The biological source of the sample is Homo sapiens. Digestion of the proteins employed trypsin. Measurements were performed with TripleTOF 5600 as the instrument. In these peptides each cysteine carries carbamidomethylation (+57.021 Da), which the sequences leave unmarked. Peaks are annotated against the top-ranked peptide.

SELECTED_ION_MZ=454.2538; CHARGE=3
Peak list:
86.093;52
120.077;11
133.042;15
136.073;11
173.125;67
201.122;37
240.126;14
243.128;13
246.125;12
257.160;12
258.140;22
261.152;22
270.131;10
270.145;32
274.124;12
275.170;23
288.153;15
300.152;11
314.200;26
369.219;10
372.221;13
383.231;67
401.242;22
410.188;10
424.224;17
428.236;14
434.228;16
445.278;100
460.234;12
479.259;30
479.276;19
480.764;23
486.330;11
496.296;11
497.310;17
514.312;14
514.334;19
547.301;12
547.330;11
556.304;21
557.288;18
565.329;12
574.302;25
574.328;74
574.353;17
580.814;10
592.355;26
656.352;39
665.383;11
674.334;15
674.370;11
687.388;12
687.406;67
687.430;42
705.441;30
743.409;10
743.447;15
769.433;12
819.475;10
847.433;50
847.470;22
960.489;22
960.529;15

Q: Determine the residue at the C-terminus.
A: Lysine (K)

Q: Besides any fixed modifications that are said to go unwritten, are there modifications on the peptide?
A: Nope.

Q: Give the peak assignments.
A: 133.042 [imm(C(cam))], 201.122 [b2], 246.125 [int. LC-CO], 257.160 [y2-H2O], 258.140 [y2-NH3], 270.145 [b3-H2O], 274.124 [int. LC], 275.170 [y2], 288.153 [b3], 383.231 [b4-H2O], 401.242 [b4], 424.224 [y7(2+)], 445.278 [y4], 480.764 [y8(2+)], 556.304 [y5-H2O], 557.288 [y5-NH3], 574.328 [y5], 580.814 [y10(2+)], 656.352 [b6-H2O], 687.406 [y6], 769.433 [b7-H2O], 847.433 [y7], 960.529 [y8]

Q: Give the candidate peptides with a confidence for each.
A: SISLLCLEGLQK (0.99)

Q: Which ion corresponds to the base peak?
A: The ion y4 gives the peak at m/z 445.278; it corresponds to the last 4 residues (GLQK), charge 1+.

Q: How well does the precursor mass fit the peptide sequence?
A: The computed m/z is 454.2550; the error is therefore -2.7 ppm.